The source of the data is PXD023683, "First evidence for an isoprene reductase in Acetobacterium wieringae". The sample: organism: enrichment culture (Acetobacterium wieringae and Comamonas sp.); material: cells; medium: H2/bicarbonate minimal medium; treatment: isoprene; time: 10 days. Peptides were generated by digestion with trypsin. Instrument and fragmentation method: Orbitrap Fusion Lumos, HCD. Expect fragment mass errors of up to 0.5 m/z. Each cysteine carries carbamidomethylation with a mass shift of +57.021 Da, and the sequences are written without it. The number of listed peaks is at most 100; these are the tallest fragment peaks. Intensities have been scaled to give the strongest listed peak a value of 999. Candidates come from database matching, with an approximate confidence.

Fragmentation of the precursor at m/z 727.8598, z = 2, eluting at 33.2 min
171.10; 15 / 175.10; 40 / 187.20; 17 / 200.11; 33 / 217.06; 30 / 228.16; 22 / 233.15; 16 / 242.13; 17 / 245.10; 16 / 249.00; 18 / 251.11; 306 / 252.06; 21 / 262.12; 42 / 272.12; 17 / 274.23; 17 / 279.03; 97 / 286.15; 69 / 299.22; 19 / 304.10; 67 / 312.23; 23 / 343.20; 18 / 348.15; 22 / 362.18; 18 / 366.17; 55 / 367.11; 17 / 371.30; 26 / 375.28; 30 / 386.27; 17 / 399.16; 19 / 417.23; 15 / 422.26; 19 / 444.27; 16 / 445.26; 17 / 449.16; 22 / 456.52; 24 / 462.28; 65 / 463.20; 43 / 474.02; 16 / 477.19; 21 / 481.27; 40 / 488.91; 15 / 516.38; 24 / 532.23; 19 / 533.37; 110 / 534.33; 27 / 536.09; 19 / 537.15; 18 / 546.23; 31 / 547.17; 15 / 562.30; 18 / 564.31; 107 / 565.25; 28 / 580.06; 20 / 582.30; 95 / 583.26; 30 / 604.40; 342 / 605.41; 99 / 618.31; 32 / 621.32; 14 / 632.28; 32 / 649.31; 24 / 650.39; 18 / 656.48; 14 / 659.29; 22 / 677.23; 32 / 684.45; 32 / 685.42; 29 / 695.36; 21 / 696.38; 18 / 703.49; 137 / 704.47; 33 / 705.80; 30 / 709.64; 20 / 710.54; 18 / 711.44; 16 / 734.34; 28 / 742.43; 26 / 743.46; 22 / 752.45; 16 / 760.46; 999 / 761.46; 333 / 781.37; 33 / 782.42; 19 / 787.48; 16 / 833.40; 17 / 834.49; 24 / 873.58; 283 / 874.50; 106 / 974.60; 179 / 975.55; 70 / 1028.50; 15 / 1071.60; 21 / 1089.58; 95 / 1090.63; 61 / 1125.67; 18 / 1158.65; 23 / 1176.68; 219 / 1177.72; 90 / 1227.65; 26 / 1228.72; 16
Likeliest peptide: DYSDTIGVAASISR
Conf.: 99%
Other possibilities: none in contention
PTMs: none
Chemical formula: C61H99N17O24
Calculated mass: 1453.7049 Da
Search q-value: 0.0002
Residues whose order the peaks leave open: D1-Y2, I12-S13
What each peak is:
y8	760.46
y6	604.40
y8 isotope	761.46
a2	251.11
y9	873.58
y12	1176.68
y10	974.60
y7	703.49
y5	533.37
b5-H2O	564.31
y9 isotope	874.50
y6 isotope	605.41
b2	279.03
b5	582.30
y11	1089.58
y12 isotope	1177.72
y4	462.28
y11 isotope	1090.63
b3	366.17
b4	481.27
y1	175.10
y7 isotope	704.47
b6-H2O	677.23
y3	375.28
b5 isotope	583.26
b7-H2O	734.34
y5 isotope	534.33
y8-H2O	742.43
y5-NH3	516.38
y12-H2O	1158.65
b3-H2O	348.15
b6	695.36
y11-H2O	1071.60
b3 isotope	367.11